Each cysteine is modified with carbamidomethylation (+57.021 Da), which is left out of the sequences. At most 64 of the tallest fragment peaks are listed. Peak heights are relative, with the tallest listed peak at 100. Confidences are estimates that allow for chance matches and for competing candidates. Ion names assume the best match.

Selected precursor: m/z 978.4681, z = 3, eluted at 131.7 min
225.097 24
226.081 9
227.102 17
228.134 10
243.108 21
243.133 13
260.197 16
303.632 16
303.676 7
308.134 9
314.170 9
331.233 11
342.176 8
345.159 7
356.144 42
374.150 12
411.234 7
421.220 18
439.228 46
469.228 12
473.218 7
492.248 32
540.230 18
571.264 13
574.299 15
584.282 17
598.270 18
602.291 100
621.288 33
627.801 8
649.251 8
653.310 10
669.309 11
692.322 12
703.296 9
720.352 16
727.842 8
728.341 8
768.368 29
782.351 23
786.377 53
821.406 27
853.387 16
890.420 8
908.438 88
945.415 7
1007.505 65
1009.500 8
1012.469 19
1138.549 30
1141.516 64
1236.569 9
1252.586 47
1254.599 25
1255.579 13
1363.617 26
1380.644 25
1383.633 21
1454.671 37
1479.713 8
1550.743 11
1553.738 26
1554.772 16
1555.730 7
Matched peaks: no assignments
Peptide call: not identified
Precursor neutral mass: 2932.382 Da

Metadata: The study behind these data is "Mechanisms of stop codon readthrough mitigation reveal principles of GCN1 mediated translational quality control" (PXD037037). The study covers Caenorhabditis elegans and Homo sapiens. Cleavage enzyme: trypsin. Instrument = Q Exactive HF; fragmentation = HCD.